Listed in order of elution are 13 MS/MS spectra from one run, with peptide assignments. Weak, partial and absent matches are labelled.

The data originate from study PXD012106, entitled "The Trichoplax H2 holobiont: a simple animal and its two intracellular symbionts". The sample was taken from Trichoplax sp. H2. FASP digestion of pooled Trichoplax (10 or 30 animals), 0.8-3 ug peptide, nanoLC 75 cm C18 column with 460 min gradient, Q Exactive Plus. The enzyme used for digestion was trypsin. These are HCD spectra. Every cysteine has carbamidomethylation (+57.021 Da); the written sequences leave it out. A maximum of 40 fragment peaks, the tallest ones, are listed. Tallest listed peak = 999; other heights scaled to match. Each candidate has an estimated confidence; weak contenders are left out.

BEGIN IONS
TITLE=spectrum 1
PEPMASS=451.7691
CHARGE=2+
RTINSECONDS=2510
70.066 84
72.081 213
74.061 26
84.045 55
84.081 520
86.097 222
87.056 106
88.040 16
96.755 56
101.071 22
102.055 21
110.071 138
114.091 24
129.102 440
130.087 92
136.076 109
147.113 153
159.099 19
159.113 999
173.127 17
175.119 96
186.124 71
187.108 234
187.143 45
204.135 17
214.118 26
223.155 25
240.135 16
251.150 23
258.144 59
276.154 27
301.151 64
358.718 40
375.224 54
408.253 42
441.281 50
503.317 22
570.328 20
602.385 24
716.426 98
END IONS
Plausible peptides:
* SVNVKVEK - 99%
Observed mass: 901.524 Da
Identified fragments: 72.081 V immonium; 84.045 E-18 immonium; 84.081 K-17 immonium; 87.056 N immonium; 102.055 E immonium; 129.102 y1-18; 130.087 y1-17; 147.113 y1; 159.113 a2; 186.124 VN-28 internal; 187.108 b2; 214.118 VN internal; 258.144 y2-18; 276.154 y2; 301.151 b3; 358.718 y6^2+; 375.224 y3; 408.253 y7^2+; 441.281 VNVK internal; 503.317 y4; 602.385 y5; 716.426 y6

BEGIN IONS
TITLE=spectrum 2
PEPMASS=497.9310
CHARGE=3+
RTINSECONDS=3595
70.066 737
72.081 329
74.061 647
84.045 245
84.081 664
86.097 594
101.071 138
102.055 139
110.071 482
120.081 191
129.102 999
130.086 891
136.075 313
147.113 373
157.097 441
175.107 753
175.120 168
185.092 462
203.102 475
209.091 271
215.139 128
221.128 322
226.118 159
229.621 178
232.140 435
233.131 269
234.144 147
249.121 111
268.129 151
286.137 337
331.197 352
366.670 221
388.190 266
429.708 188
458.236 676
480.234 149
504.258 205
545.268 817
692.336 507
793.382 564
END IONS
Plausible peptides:
* NKLEPHEVDVPSK - 90%
Observed mass: 1490.771 Da
Identified fragments: 70.066 P immonium; 72.081 V immonium; 74.061 y1^2+; 84.045 E-18 immonium; 84.081 K-17 immonium; 86.097 L/I immonium; 102.055 E immonium; 110.071 H immonium; 129.102 y1-18; 130.086 y1-17; 147.113 y1; 157.097 y3-18^2+; 226.118 b2-17; 234.144 y2; 331.197 y3; 504.258 y9^2+
Probably mixed in: TTTFSPEGR [z=2] - 175.120 y1; 203.102 b2; 232.140 y2; 458.236 y4; 545.268 y5; 692.336 y6; 793.382 y7

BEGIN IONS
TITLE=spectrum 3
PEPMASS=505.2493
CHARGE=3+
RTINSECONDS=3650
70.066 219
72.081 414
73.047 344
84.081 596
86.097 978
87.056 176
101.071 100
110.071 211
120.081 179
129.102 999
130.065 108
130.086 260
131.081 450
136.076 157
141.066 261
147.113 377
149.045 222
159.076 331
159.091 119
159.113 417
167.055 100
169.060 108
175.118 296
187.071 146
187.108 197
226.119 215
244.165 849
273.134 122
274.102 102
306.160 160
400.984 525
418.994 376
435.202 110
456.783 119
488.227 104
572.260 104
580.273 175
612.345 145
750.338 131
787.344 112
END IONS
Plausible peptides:
* ANKNWLTNHEMR - 90%
Observed mass: 1512.726 Da
Identified fragments: 84.081 K-17 immonium; 86.097 L/I immonium; 87.056 N immonium; 110.071 H immonium; 159.091 W immonium; 169.060 b2-17; 175.118 y1; 306.160 y2; 435.202 y3; 572.260 y4; 787.344 y6

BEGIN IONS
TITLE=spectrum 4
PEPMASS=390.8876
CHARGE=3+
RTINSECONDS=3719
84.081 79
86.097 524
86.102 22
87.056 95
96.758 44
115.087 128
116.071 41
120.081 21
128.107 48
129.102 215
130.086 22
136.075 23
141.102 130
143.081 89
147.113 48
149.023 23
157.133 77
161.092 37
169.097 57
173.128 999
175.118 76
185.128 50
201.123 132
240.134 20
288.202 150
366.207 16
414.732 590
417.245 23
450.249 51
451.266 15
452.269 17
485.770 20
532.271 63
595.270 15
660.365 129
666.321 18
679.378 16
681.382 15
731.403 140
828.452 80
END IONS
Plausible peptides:
* KVDNITPDLR - 75%
* another sequence or form - 25%
Observed mass: 1169.641 Da
Identified fragments: 84.081 K-17 immonium; 86.097 L/I immonium; 87.056 N immonium; 175.118 y1; 288.202 y2; 414.732 y7^2+; 828.452 y7

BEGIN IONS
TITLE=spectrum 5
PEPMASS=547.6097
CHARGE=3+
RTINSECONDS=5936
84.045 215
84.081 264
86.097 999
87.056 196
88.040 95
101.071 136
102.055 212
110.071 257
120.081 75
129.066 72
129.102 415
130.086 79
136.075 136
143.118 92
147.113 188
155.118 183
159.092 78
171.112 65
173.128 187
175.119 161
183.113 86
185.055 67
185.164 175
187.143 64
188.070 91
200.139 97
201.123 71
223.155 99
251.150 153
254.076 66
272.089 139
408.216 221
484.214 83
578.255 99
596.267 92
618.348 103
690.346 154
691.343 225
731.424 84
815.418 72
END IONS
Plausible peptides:
* HLEDTANELDDLKK - 90%
Observed mass: 1639.807 Da
Identified fragments: 84.045 E-18 immonium; 84.081 K-17 immonium; 86.097 L/I immonium; 87.056 N immonium; 88.040 D immonium; 102.055 E immonium; 110.071 H immonium; 129.102 y1-18; 130.086 y1-17; 147.113 y1; 223.155 a2; 251.150 b2; 578.255 b5-18; 596.267 b5; 618.348 y5; 731.424 y6

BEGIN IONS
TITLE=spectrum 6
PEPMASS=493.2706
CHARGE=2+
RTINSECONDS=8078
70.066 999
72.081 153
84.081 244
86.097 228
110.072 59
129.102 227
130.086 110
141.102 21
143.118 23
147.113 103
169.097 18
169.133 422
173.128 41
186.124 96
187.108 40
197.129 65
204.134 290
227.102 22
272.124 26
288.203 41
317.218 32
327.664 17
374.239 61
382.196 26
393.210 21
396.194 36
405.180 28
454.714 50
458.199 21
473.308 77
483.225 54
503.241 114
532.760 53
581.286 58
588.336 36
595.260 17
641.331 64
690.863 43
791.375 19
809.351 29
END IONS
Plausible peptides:
* SIPEVGDIR - 85%
* another sequence or form - 15%
Observed mass: 984.527 Da
Identified fragments: 70.066 P immonium; 72.081 V immonium; 86.097 L/I immonium; 173.128 a2; 272.124 VGD internal; 288.203 y2; 393.210 y7^2+

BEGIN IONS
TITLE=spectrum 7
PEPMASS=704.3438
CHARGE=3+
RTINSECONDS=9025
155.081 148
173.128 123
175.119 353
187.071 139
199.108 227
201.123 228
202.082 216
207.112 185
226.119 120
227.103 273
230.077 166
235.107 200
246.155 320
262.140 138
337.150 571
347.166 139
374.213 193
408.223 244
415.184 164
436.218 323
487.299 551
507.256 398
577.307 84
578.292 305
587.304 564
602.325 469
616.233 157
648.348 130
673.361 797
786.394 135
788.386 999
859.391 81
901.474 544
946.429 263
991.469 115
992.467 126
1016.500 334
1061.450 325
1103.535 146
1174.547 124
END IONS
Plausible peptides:
* QPQVAAAGGGGNSDLDADLQAR - 99%
Observed mass: 2110.010 Da
Identified fragments: 175.119 y1; 187.071 DA internal; 202.082 NS internal; 226.119 b2; 246.155 y2; 337.150 b3-17; 374.213 y3; 415.184 DLDA internal; 436.218 b4-17; 487.299 y4; 507.256 b5-17; 577.307 b6-18; 578.292 b6-17; 602.325 y5; 648.348 b7-18; 673.361 y6; 788.386 y7; 901.474 y8; 991.469 b12-17; 992.467 b12-17 isotope; 1016.500 y9; 1103.535 y10
Probably mixed in: FSLDCAQPVEDK [z=2] - 235.107 b2; 262.140 y2; 587.304 y5; 786.394 y7; 946.429 y8; 1061.450 y9; 1174.547 y10

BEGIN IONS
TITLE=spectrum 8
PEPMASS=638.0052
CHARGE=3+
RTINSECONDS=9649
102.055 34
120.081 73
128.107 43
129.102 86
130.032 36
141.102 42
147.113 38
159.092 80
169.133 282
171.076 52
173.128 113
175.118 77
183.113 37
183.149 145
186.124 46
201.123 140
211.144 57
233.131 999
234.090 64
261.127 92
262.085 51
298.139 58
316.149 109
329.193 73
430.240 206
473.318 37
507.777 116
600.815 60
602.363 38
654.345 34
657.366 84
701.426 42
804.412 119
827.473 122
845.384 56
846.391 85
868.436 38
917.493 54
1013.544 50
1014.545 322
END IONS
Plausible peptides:
* LPSTELAPGESEVEGLKR - 90%
Observed mass: 1910.994 Da
Identified fragments: 102.055 E immonium; 175.118 y1; 183.149 a2; 211.144 b2; 473.318 y4; 600.815 y11^2+; 602.363 y5; 701.426 y6; 917.493 y8
Probably mixed in: CTWGITVQPGR [z=2] - 262.085 b2; 329.193 y3; 657.366 y6; 827.473 y8; 1013.544 y9

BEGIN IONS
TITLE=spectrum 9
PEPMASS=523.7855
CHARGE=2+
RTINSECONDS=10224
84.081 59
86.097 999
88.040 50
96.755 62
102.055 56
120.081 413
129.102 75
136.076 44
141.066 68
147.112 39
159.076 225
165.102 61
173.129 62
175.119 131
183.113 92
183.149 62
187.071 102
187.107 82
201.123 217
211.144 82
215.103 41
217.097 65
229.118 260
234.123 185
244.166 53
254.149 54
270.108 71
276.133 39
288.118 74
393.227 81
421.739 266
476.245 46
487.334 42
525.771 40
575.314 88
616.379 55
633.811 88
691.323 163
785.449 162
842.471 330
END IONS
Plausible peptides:
* NFPLVVSDR - 99%
Observed mass: 1045.556 Da
Identified fragments: 86.097 L/I immonium; 88.040 D immonium; 120.081 F immonium; 175.119 y1; 183.149 PL-28 internal; 187.107 VS internal; 211.144 PL internal; 234.123 a2; 393.227 y7^2+; 476.245 y4; 575.314 y5; 785.449 y7

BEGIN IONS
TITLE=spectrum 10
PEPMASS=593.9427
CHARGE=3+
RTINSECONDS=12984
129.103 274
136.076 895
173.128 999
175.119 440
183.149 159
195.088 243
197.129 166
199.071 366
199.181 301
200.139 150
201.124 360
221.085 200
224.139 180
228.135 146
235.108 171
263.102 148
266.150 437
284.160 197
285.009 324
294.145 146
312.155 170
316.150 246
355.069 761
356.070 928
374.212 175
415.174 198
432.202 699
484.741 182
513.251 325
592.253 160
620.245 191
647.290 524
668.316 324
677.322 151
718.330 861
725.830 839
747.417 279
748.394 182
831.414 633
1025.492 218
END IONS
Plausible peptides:
* (+42.01)-SSIDFYGHLASQPCR - 99%
Observed mass: 1778.806 Da
Identified fragments: 136.076 Y immonium; 173.128 SI-28 internal; 175.119 y1; 195.088 GH internal; 199.071 b2-18; 201.124 SI internal; 235.108 DF-28 internal; 263.102 DF internal; 312.155 b3-18; 316.150 SID internal; 415.174 y3-17; 432.202 y3; 484.741 y8^2+; 513.251 y9^2+; 647.290 y5; 668.316 y11^2+; 718.330 y6; 725.830 y12^2+; 831.414 y7; 1025.492 y9

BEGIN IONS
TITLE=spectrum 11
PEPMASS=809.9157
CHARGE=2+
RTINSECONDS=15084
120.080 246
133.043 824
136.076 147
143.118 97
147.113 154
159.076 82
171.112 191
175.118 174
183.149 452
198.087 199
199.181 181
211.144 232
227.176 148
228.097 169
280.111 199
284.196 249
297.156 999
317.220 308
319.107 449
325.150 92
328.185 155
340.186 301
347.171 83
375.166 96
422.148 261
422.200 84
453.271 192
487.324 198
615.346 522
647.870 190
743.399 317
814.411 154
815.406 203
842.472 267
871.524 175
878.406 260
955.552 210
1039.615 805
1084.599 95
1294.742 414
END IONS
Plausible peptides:
* SACFNPAGDIVAVGLK - 90%
Observed mass: 1617.817 Da
Identified fragments: 120.080 F immonium; 133.043 C(cam) immonium; 147.113 y1; 159.076 b2; 284.196 IVA internal; 317.220 y3; 319.107 b3; 328.185 DIV internal; 422.148 CFN internal; 487.324 y5; 871.524 y9; 1039.615 y11

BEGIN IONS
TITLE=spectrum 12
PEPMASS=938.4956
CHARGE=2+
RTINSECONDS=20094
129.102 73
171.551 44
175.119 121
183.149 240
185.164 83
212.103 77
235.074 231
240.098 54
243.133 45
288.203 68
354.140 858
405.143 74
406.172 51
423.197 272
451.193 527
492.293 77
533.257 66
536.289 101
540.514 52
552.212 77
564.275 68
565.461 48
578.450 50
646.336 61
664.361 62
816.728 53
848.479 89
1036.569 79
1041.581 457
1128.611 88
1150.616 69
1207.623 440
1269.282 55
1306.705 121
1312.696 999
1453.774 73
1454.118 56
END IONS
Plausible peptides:
* (-17.03)-QQNPLPSSPQGGPLGFLR - 90%
Observed mass: 1874.977 Da
Identified fragments: 175.119 y1; 212.103 a2; 240.098 b2; 288.203 y2; 354.140 b3; 423.197 a4; 451.193 b4; 492.293 y4; 564.275 b5; 1041.581 y10; 1128.611 y11; 1312.696 y13

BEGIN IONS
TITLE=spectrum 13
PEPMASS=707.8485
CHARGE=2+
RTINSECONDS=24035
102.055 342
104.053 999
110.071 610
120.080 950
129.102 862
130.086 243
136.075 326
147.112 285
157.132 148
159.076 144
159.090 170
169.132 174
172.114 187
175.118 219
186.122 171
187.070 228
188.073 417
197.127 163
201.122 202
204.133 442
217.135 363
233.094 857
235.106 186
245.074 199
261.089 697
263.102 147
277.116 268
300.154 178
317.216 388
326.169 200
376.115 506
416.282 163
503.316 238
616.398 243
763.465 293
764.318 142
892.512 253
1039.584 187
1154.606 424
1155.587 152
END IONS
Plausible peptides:
* MEDFEFLSVLGK - 99%
Observed mass: 1413.682 Da
Identified fragments: 102.055 E immonium; 104.053 M immonium; 120.080 F immonium; 129.102 y1-18; 130.086 y1-17; 147.112 y1; 186.122 y2-18; 201.122 LS internal; 204.133 y2; 233.094 a2; 235.106 DF-28 internal; 245.074 ED internal; 261.089 b2; 263.102 DF internal; 277.116 FE internal; 317.216 y3; 376.115 b3; 416.282 y4; 503.316 y5; 616.398 y6; 763.465 y7; 892.512 y8; 1039.584 y9; 1154.606 y10